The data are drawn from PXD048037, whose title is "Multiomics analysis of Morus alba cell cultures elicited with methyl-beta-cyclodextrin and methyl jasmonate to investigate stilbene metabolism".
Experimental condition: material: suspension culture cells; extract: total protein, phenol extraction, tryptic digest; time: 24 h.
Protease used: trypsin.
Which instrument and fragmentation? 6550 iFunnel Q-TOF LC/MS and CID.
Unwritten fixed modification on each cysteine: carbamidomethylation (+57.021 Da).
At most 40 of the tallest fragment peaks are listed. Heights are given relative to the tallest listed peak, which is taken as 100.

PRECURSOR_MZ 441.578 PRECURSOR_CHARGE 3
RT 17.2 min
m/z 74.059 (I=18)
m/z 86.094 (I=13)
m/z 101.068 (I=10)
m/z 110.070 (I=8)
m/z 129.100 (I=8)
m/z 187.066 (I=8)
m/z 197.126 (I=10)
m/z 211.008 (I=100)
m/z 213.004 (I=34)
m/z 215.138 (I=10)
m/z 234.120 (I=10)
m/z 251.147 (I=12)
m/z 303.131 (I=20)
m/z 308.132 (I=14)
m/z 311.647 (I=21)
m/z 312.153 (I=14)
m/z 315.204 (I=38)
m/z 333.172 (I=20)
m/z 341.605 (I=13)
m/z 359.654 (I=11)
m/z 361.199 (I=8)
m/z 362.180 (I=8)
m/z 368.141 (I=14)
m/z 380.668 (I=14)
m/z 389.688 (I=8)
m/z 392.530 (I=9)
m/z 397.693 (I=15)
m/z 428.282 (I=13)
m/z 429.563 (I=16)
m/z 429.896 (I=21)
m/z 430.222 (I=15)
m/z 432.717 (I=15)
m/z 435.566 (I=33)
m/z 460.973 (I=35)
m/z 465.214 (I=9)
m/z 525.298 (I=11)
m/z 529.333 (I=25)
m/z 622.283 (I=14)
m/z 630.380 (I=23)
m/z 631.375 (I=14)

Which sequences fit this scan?
IHQQDATTIPAK (prob. 0.90)

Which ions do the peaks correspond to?
74.059,y1++
315.204,y3
428.282,y4
529.333,y5
630.380,y6
251.147,b2
622.283,b5
311.647,b5++
397.693,b7++
129.100,y1-H2O
361.199,b3-H2O
362.180,b3-NH3
303.131,b5-NH3++
435.566,precursor-H2O+++
86.094,imm(L/I)
101.068,imm(Q)
110.070,imm(H)

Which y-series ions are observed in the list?
y1, y3, y4, y5 and y6.

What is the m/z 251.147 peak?
You are looking at b2 at m/z 251.147, which corresponds to the first 2 residues (IH), charge 1+.